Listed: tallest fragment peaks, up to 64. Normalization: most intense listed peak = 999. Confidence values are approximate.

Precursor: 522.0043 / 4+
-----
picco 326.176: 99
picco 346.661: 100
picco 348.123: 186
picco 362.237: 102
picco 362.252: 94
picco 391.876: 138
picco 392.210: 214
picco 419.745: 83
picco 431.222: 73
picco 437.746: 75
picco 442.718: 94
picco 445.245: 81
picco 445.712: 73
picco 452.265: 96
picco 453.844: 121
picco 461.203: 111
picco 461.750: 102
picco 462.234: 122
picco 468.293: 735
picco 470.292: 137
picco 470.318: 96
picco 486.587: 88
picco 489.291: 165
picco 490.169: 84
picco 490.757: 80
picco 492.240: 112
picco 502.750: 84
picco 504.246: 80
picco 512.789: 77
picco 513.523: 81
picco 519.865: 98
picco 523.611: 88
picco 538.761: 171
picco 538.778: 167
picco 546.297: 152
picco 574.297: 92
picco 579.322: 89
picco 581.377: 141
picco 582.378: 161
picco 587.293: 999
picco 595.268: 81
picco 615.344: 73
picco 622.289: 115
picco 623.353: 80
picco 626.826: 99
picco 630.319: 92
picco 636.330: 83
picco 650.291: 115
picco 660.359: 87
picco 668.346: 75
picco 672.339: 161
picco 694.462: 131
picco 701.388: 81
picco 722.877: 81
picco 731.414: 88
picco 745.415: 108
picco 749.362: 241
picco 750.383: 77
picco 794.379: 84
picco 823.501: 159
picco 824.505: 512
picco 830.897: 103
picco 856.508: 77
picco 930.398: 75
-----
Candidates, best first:
1. GDKFW[Oxidation]VYPPEKGEEYPK: 30%
Neutral mass: 2083.988 Da
Interpreted peaks:
538.76,y9++
587.29,y10++
650.29,b5+
749.36,b6+
830.90,b14-H2O++

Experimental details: The sample originates from Bos taurus. Experimental condition: material: feces; setting: rewilded free-ranging herd, forest and coastal foraging; extract: microbial cell protein, in-gel tryptic digest. Proteins were cut into peptides with trypsin. Instrument: timsTOF Pro.